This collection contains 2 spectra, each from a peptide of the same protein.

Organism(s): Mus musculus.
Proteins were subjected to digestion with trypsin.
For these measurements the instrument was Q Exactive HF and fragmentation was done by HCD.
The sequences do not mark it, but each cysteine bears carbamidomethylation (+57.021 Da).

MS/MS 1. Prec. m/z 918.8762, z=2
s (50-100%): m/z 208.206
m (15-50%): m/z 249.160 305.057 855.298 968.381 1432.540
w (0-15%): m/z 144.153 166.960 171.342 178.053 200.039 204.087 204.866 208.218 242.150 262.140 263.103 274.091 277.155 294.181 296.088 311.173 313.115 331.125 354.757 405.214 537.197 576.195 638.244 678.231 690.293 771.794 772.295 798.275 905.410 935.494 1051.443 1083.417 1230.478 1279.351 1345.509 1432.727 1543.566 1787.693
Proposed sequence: YLQSDFDLGCTCDDK (99%)
Ions assigned:
mz,ion
242.150,internal LQ
249.160,a2
262.140,y2
263.103,internal DF
277.155,b2
313.115,internal QSD-H2O
331.125,internal QSD
405.214,b3
537.197,y4
638.244,y5
771.794,y13-H2O++
772.295,y13-NH3++
798.275,y6
855.298,y7
968.381,y8
1083.417,y9
1230.478,y10
1345.509,y11
1432.540,y12
1543.566,y13-NH3

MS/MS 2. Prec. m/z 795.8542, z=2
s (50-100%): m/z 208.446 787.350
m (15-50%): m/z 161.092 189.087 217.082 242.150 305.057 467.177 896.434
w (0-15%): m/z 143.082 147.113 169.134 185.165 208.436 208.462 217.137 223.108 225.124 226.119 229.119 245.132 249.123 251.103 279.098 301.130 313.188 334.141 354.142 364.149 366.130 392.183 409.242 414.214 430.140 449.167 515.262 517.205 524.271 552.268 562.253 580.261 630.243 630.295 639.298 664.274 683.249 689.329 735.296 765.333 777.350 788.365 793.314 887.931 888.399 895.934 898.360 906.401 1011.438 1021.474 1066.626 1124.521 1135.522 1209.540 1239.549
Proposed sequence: TSYDILYHTDFES (99%)
Ions assigned:
mz,ion
161.092,a2
189.087,b2
217.082,y2-H2O
334.141,b3-H2O
354.142,internal HTD
364.149,y3-H2O
366.130,internal SYD
392.183,internal YDI
414.214,internal LYH
449.167,b4-H2O
467.177,b4
515.262,internal LYHT
517.205,internal YHTD
552.268,a5
562.253,b5-H2O
580.261,b5
735.296,y6
898.360,y7
1011.438,y8
1124.521,y9
1209.540,b10
1239.549,y10

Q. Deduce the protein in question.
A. Autotaxin (Enpp2, Q9R1E6).

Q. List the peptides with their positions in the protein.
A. YLQSDFDLGCTCDDK (557-571), TSYDILYHTDFES (607-619).

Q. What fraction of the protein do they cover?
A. They account for 28 of the protein's 862 residues (3%).